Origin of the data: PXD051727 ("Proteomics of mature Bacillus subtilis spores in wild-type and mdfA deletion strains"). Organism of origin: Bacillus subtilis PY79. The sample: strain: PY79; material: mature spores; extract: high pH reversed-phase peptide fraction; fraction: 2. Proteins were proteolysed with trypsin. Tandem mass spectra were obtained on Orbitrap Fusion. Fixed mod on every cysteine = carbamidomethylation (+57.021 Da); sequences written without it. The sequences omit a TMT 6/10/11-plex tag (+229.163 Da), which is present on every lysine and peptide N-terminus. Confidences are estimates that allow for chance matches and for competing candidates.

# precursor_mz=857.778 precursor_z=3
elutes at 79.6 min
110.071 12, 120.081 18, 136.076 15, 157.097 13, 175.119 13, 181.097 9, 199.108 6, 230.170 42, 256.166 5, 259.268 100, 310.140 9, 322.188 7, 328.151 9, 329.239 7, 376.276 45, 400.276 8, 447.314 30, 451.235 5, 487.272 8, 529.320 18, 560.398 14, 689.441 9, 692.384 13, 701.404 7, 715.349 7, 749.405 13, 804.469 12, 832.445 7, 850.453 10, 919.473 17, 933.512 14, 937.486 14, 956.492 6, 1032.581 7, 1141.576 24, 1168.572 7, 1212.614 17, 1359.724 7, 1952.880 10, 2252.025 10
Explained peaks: y1 376.276 | whole tag 230.170 | y2 447.314 | b9 1141.576 | b3 529.320 | F immonium 120.081 | b10 1212.614 | b7-H2O 919.473 | Y immonium 136.076 | y6 933.512 | b7 937.486 | y3 560.398 | b4 692.384 | b5 749.405 | y5 804.469 | b6 850.453 | internal-PTE 328.151 | y4 689.441 | internal-PTE-H2O 310.140 | internal-PT-H2O 181.097 | b2 400.276 | b1 329.239 | b6-H2O 832.445 | y10 1359.724 | y7 1032.581 | internal-PT 199.108
ID: VAEYGTSFGAPTEVEN[Deamidated]ELAK, confident, 99%
Chemical formula: C109[13C]8H181N23[15N]2O39
Monoisotopic mass: 2570.3158 Da
Bonds covered: 16 of 19
Protein: Glutamate-1-semialdehyde 2,1-aminomutase (hemL, P30949)
Species: Bacillus subtilis
Order not shown by the fragments: F8-G9, P11-E13